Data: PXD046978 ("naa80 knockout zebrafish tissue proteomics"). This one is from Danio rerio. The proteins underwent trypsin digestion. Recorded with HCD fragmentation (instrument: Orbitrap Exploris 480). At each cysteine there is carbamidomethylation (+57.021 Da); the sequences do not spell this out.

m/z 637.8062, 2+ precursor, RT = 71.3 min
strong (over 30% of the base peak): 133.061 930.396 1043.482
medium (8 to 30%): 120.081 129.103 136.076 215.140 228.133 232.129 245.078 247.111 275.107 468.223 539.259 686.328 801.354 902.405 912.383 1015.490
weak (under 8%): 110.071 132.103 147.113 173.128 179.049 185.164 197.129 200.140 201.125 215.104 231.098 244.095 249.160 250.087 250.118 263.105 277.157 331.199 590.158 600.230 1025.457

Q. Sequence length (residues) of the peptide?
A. Length: 12 residues.

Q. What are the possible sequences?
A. HSGSVAFDEIVN (99%)

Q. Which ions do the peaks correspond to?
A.
imm H: 110.07
imm F: 120.08
y1: 133.06
y2-NH3: 215.10
y2: 232.13
internal-DE: 245.08
internal-FD: 263.11
b5: 468.22
b6: 539.26
b7: 686.33
b8: 801.35
a9: 902.41
b9-H2O: 912.38
b9: 930.40
a10: 1015.49
b10: 1043.48